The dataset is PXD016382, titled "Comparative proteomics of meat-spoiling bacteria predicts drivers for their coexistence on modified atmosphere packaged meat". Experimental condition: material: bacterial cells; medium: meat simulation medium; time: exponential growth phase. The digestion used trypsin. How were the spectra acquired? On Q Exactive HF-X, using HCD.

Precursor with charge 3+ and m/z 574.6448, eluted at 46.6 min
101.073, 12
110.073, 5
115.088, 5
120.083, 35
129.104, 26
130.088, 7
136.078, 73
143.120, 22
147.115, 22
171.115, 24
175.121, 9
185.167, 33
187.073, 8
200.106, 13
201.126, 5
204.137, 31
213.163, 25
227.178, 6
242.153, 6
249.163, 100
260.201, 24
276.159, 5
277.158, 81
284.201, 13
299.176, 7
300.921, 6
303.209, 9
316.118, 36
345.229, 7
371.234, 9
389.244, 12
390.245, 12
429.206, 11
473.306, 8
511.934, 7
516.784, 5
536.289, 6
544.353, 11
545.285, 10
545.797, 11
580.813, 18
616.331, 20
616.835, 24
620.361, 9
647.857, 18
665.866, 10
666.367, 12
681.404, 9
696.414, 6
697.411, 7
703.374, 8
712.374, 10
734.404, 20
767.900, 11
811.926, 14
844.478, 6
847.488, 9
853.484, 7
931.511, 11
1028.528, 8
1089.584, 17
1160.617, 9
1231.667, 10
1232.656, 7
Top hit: VAQEFGDKINFQGIR
Posterior probability: 99%
Runners-up: none
Elemental formula: C77H120N22O23
Explained intensity: 21%
Residues the ladder does not order: F5-K8, F11-Q12, G13-I14
What each peak is: 101.073 Imm-Q; 120.083 Imm-F; 143.120 a2; 171.115 b2; 175.121 y1; 299.176 b3; 345.229 y3; 620.361 y5; 647.857 y11^2; 703.374 y12-H2O^2; 712.374 y12^2; 734.404 y6; 767.900 y13-NH3^2; 811.926 y14^2; 847.488 y7
Likely also present: LYIVAAGTSYHAGLVGK, 3+, precursor 573.99. Ions: 147.115 y1; 204.137 y2; 277.158 b2; 303.209 y3; 390.245 b3; 544.353 y6; 844.478 y8; 931.511 y9; 1089.584 y11; 1160.617 y12